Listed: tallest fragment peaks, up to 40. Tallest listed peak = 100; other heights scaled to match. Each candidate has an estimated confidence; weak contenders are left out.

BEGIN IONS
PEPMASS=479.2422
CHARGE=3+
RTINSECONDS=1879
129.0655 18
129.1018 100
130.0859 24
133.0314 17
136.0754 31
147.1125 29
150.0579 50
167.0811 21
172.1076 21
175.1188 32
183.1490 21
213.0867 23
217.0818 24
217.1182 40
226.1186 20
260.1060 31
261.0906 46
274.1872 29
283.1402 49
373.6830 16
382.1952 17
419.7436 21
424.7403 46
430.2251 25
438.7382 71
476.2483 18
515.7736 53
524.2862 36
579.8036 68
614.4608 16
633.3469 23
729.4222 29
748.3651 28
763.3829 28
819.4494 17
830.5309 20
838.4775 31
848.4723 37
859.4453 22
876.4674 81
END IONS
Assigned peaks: y1 (150.0579), b6 (763.3829), b6^2 (382.1952), b7 (876.4674), b7^2 (438.7382), b9^2 (515.7736), b10^2 (579.8036), y2-18 (260.1060), y2-17 (261.0906), b2-18 (226.1186), b6-17^2 (373.6830), b7-17 (859.4453), b7-17^2 (430.2251), a7 (848.4723), int(PGQ) (283.1402)
Best hit: KDERPHLPGQQM (0.90)
Modified residues: none; Calculated mass: 1434.7038 Da; Precursor error: +0.7 ppm; Intensity explained: 46%; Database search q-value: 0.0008; Source protein: Complement C3 (C3, A0A6J2C6Z1); Residues: 567-578; Taxon: Zalophus californianus; Residues the ladder does not order: K1-H6, P8-G9

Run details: The sample under study is from Zalophus californianus. Recorded for this sample: material: cerebrospinal fluid; setting: stranded animals in rehabilitation, collected post-mortem. The enzyme used for digestion was trypsin. Instrument of acquisition: Orbitrap Fusion Lumos.